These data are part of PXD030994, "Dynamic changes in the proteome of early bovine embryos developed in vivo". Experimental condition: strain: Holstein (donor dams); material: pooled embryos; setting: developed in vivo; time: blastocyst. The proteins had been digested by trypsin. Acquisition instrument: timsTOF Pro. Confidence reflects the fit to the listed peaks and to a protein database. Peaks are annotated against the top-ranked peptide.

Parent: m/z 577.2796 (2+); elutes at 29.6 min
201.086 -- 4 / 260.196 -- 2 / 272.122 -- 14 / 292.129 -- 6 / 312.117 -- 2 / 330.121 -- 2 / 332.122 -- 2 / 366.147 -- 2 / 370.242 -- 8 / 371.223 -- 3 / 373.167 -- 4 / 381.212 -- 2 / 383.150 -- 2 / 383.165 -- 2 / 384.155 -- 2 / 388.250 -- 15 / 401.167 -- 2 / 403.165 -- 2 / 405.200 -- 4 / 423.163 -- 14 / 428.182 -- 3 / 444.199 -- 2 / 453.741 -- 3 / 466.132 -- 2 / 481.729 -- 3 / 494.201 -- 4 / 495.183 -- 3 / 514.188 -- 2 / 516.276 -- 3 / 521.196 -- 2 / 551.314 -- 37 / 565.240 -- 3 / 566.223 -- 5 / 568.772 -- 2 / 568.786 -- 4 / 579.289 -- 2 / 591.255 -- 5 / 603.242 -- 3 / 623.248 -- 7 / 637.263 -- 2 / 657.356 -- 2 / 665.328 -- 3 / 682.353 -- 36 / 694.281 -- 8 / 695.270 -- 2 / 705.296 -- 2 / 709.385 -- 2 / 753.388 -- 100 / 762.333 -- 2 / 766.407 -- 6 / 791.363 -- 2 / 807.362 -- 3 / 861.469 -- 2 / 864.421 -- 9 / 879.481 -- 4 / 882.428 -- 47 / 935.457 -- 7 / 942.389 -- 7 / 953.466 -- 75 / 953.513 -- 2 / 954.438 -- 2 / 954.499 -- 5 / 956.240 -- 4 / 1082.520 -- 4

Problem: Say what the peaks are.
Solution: 260.196 y2 +IK | 388.250 y3 +Q | 551.314 y4 +Y | 682.353 y5 +M | 753.388 y6 +A | 882.428 y7 +E | 953.466 y8 +A | 1082.520 y9 +E | 201.086 b2 +AE | 272.122 b3 +A | 401.167 b4 +E | 603.242 b6 +AM | 370.242 y3-H2O | 371.223 y3-NH3 | 665.328 y5-NH3 | 864.421 y7-H2O | 935.457 y8-H2O | 383.150 b4-H2O | 373.167 a4 | 568.772 p-NH3(2+) | 292.129 YQ internal | 366.147 AMY internal | 423.163 MYQ internal | 494.201 AMYQ internal | 495.183 EAMY internal

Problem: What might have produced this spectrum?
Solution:
- AEAEAMYQIK (0.99)

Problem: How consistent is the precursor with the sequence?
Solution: Since the calculated m/z is 577.2815, the error works out to -3.3 ppm.

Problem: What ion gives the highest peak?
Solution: Ion y6 is the peak at m/z 753.388: the last 6 residues (AMYQIK), charge 1+.

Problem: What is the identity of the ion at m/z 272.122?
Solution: The ion at m/z 272.122 is b3, corresponding to the first 3 residues (AEA), charge 1+.

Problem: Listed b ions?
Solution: b2, b3, b4 and b6.